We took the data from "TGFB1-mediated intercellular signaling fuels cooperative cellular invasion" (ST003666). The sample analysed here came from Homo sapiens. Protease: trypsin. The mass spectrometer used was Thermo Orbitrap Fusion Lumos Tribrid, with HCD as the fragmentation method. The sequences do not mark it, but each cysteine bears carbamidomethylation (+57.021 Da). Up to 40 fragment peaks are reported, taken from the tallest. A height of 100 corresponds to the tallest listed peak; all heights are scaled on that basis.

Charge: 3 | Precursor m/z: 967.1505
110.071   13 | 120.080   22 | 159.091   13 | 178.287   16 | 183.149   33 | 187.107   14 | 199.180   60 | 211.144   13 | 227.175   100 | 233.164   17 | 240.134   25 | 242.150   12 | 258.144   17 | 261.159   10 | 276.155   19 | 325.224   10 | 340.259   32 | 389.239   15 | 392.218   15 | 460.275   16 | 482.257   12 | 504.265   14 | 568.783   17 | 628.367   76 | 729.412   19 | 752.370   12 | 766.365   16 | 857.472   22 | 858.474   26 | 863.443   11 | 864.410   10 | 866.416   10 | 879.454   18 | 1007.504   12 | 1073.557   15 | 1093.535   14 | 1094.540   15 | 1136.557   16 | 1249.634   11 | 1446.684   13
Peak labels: b6 (766.37), b7 (879.45), b8 (1007.50), b8(2+) (504.27), b9 (1136.56), b9(2+) (568.78), b10 (1249.63), Imm-H (110.07)
Candidate: KLHEEEIQELQAQIQEQHVQIDVD (0.60)
Neutral mass: 2898.430 Da